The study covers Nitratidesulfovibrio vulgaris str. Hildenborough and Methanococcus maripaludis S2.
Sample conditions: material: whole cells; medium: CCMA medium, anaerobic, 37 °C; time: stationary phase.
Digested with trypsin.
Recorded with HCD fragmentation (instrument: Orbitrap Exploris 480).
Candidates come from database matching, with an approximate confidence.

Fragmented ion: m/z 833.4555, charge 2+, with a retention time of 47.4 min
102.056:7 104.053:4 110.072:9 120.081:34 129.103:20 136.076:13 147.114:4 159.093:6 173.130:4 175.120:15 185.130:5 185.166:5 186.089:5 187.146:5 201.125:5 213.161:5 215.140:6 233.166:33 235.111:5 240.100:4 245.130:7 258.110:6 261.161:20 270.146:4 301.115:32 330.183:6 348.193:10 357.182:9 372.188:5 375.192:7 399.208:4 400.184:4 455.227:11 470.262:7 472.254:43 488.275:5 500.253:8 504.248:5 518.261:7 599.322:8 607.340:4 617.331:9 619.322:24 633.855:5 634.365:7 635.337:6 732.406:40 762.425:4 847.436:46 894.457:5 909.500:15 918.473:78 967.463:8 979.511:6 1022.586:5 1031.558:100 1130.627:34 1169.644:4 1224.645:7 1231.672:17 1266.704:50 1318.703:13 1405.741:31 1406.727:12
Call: LFSSTVLADLFPAER, 99%
Modifications: none
Chemical formula: C77H120N18O23
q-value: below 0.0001
Species: Nitratidesulfovibrio vulgaris
Fragment assignments: {"imm E": 102.056, "imm F": 120.081, "TV-CO internal": 173.130, "y1": 175.120, "LA internal": 185.130, "VL-CO internal": 185.166, "TV internal": 201.125, "VL internal": 213.161, "a2": 233.166, "FS internal": 235.111, "FP internal": 245.130, "b2": 261.161, "b3-H2O": 330.183, "b3": 348.193, "y4-NH3": 455.227, "y4": 472.254, "b5-H2O": 518.261, "y11-H2O++": 607.340, "b6-H2O": 617.331, "y5": 619.322, "b6": 635.337, "y6": 732.406, "y7": 847.436, "y8": 918.473, "y9": 1031.558, "y10": 1130.627, "y11": 1231.672, "y12": 1318.703, "y13": 1405.741}
Probable second peptide in the scan: ANDVPFIFQAAVFAR, charge 2, m/z 833.45; its peaks: b2 186.089, b3 301.115, b4 400.184, y6 634.365, y7 762.425, y8 909.500, y9 1022.586, y10 1169.644, y11 1266.704